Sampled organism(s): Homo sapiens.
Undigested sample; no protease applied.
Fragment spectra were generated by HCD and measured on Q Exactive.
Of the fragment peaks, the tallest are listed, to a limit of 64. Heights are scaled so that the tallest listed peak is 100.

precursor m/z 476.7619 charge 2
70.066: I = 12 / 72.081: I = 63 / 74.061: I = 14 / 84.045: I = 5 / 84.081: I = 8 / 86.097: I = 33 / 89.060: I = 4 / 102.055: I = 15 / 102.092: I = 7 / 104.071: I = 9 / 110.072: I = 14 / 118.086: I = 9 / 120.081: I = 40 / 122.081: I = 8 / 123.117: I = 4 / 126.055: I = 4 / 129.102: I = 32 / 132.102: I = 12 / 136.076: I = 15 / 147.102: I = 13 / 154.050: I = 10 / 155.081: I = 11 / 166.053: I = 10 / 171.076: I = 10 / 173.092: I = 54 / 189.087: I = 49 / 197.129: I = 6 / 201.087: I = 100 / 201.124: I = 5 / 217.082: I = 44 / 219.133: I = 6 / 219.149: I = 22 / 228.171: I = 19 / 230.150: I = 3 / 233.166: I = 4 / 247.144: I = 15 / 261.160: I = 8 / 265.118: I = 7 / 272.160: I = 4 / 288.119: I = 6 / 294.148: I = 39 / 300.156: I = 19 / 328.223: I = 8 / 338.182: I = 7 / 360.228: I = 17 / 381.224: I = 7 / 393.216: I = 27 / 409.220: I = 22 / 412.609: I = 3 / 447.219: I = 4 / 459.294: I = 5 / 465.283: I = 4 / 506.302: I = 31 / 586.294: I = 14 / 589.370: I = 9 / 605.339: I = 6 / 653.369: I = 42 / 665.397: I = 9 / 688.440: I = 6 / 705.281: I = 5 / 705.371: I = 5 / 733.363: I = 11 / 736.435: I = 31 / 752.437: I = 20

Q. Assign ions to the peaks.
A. 166.053 (y1); 294.148 (y2); 393.216 (y3); 506.302 (y4); 653.369 (y5); 752.437 (y6); 201.087 (b2); 300.156 (b3); 447.219 (b4); 230.150 (y2-CH4SO); 589.370 (y5-CH4SO); 688.440 (y6-CH4SO); 173.092 (a2); 272.160 (a3); 219.149 (internal VF-CO); 228.171 (internal VK); 233.166 (internal FI-CO); 247.144 (internal VF); 261.160 (internal FI); 360.228 (internal VFI); 459.294 (internal VFIV); 72.081 (imm V); 84.045 (imm E-H2O); 84.081 (imm K-NH3); 86.097 (imm L/I); 102.055 (imm E); 120.081 (imm F)

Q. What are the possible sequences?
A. AEVFIVKM(ox)
Chance of being right: 99%

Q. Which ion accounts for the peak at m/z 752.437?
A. m/z 752.437 = y6; the last 6 residues (VFIVKM), charge 1+.

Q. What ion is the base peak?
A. At m/z 201.087: b2, corresponding to the first 2 residues (AE), charge 1+.

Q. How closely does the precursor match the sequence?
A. Theoretical m/z = 476.7622, thus error = -0.7 ppm.